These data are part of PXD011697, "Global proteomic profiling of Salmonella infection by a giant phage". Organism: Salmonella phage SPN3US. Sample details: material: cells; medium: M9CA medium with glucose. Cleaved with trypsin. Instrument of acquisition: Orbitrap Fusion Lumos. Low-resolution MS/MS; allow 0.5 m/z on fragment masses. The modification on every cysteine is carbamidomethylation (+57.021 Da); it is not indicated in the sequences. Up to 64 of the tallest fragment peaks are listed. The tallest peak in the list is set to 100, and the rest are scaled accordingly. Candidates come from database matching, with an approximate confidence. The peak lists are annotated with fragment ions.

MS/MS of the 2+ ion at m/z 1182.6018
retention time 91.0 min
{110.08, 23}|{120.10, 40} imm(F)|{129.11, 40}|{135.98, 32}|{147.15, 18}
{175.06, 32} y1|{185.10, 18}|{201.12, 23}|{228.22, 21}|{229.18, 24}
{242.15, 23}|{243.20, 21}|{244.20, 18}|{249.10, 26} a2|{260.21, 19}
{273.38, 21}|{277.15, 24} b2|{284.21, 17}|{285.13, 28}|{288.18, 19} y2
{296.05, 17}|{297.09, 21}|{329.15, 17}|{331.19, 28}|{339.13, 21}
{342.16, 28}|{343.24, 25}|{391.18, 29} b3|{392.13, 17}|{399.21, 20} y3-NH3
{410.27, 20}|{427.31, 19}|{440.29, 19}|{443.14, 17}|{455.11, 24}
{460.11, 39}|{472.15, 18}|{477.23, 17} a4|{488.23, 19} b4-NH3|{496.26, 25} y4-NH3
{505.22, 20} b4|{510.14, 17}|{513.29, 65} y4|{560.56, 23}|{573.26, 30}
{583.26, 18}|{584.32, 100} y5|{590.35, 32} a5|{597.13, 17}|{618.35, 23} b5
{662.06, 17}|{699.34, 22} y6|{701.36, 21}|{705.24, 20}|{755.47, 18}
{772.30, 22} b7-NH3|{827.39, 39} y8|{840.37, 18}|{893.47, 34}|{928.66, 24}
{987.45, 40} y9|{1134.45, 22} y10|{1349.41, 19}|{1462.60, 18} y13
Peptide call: YLNNINGLLNTFCGADAPQLR
Est. probability: 90%
Competing matches: none close
Mods: only the fixed ones; Elemental formula: C103H162N30O32S; Mass error: +8.4 ppm; Bond coverage: 13 of 20; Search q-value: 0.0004; Residues whose order the peaks leave open: Y1-L2, N6-L8, L9-T11, G14-A15, P18-Q19